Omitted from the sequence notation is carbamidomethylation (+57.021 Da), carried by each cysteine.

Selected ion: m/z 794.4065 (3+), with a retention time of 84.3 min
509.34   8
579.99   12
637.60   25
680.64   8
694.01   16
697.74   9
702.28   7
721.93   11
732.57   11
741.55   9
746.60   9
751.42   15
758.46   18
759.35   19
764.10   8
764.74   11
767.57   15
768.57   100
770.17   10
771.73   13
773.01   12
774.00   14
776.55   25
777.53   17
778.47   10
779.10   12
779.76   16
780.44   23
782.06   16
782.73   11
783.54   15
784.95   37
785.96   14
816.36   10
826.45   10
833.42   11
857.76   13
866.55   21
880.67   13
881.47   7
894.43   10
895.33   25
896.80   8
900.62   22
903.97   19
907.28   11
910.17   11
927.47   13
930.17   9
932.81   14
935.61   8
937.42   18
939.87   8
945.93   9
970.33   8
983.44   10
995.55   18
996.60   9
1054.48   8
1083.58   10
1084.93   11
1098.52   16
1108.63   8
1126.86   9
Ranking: unknown

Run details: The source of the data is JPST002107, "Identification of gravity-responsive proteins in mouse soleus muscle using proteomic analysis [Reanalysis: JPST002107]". The sample originates from Mus musculus. The proteins had been digested by trypsin. Fragmentation: CID; instrument: LTQ Orbitrap Elite. Fragments were measured at unit resolution, so match them within 0.5 m/z.